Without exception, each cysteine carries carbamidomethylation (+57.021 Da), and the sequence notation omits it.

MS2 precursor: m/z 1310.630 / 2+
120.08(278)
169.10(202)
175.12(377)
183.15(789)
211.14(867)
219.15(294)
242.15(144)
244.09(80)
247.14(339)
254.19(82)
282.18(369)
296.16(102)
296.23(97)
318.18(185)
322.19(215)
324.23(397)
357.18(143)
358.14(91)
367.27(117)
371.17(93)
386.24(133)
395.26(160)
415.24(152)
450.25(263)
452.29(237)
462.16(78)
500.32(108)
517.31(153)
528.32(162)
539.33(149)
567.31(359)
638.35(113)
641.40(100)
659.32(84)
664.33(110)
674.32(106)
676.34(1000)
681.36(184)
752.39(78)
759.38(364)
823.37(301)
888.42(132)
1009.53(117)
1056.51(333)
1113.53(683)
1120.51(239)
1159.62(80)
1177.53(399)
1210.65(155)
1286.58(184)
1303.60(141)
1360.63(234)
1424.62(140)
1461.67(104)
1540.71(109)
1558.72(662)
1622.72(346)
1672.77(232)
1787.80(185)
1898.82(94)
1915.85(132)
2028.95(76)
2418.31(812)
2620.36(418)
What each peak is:
ion	m/z
y1 +R	175.12
y2 +F	322.19
y3 +Q	450.25
y5 +PE	676.34
y6 +M[+15.9949]	823.37
y9 +PAE	1120.51
y10 +G	1177.53
y12 +GW[+3.9949]	1424.62
y14 +PT	1622.72
b2 +FV	247.14
b3 +A	318.18
b4 +P	415.24
b5 +I	528.32
b6 +I	641.40
y5-NH3	659.32
y6-CH4SO	759.38
y7-CH4SO	888.42
y9-CH4SO	1056.51
y10-CH4SO	1113.53
y11-CH4SO	1303.60
y12-CH4SO	1360.63
y13-CH4SO	1461.67
y14-CH4SO	1558.72
y15-CH4SO	1672.77
y16-CH4SO	1787.80
y17-CH4SO	1915.85
y18-CH4SO	2028.95
a2	219.15
a5	500.32
int(API)	282.18
int(PII)	324.23
int(IQD)	357.18
int(QDN)	358.14
int(APII)	395.26
int(PIIQ)	452.29
int(PIIQD)	567.31
int(PIIQDN)	681.36
imm. F	120.08
Match: FVAPIIQDNPTGW[+3.9949]GPAEM[+15.9949]PEQFR, 0.90
Explained intensity: 65%; Backbone bonds with an ion: 14 of 22; Organism: Spodoptera frugiperda

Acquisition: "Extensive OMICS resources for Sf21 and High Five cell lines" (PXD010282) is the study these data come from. Species in the dataset: Spodoptera frugiperda and Trichoplusia ni. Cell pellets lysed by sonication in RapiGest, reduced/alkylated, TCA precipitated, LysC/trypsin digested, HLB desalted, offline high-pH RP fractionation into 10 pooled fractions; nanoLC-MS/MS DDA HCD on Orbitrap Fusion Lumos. The sample: strain: Sf21; material: cells; extract: tryptic peptides, high pH reversed-phase prefractionated; method: MaxQuant Andromeda peak list, HCD FTMS. Proteolysis was carried out with trypsin. Where isotope peaks gave a fragment's charge, it was converted to its singly charged m/z.